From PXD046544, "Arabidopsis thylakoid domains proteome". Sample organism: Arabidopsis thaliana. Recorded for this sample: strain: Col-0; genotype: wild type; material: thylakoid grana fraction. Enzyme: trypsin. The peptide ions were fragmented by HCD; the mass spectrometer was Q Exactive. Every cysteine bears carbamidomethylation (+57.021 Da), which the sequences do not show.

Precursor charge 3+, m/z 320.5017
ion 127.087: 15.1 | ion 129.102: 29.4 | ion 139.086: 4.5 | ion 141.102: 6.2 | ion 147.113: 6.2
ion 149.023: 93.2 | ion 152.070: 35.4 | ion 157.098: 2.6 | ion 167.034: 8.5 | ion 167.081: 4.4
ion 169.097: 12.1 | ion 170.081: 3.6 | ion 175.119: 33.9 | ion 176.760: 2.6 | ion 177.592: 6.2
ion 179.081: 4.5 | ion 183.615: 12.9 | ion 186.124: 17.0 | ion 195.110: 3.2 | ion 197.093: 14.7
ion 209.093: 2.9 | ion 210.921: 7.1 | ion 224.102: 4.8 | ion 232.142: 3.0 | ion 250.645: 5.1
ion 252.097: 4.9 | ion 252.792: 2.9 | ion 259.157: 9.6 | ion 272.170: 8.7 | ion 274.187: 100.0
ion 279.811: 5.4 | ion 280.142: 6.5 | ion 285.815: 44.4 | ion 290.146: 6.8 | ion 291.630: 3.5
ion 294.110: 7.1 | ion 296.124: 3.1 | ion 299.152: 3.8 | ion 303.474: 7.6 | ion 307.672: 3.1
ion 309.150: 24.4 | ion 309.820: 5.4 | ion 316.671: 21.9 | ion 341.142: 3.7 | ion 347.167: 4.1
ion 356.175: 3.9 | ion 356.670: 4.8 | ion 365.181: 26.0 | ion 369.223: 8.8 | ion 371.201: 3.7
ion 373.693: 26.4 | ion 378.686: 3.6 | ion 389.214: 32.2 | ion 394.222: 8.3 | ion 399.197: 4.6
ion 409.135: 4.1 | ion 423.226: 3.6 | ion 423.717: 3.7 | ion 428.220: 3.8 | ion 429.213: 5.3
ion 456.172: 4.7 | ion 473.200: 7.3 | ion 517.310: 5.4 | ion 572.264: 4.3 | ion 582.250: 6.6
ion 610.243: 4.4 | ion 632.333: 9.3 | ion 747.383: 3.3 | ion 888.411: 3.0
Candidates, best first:
1. NVNDKDVR (99%)
Modified residues: none
Chemical formula: C38H66N14O15
Precursor mass error: +0.1 ppm
Intensity explained: 40%
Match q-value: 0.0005
Neutral mass: 958.483 Da
Identified fragments: 175.119: y1, 186.124: a2, 195.110: y3(2+), 197.093: b2-NH3, 250.645: y4-NH3(2+), 259.157: y4(2+), 274.187: y2, 316.671: y5(2+), 365.181: y6-NH3(2+), 371.201: y3-H2O, 373.693: y6(2+), 389.214: y3, 423.226: y7(2+), 473.200: NDKD internal, 517.310: y4, 632.333: y5